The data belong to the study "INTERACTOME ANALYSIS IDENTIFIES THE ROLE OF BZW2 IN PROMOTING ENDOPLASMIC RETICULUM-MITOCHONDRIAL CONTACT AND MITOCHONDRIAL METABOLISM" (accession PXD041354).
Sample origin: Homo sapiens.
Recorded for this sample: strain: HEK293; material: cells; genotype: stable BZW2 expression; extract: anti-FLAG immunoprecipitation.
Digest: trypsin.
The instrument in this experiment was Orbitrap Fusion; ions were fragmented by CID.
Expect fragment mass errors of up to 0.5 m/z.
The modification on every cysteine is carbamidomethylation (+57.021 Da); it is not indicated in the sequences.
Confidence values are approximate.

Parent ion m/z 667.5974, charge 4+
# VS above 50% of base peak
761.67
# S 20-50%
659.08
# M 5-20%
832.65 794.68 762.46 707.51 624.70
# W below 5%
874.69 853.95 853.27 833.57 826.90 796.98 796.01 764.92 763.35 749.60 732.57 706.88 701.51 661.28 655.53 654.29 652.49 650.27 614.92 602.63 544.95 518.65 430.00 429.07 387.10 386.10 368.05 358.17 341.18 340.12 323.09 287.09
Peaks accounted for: y11++ at 659.08, y17+++ at 707.51, y18+++ at 761.67, y19+++ at 794.68, b4 at 386.10, a4 at 358.17, y20+++ or b21-H2O+++ at 832.65, b4 isotope at 387.10
Candidate: GDNVYEFHLEFLDLVK[Label:13C(6)15N(2)]PEPVYK[Label:13C(6)15N(2)]
Confidence: 99%
Modified residues: a heavy SILAC label on K16 and a heavy SILAC label on K22
Theoretical neutral mass: 2666.3603 Da
Error: +0.1 ppm
Explained intensity: 70%
Bonds covered: 4 of 21
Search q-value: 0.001
From protein: Very-long-chain (3R)-3-hydroxyacyl-CoA dehydratase 3 (HACD3, Q9P035)
Protein's organism: Homo sapiens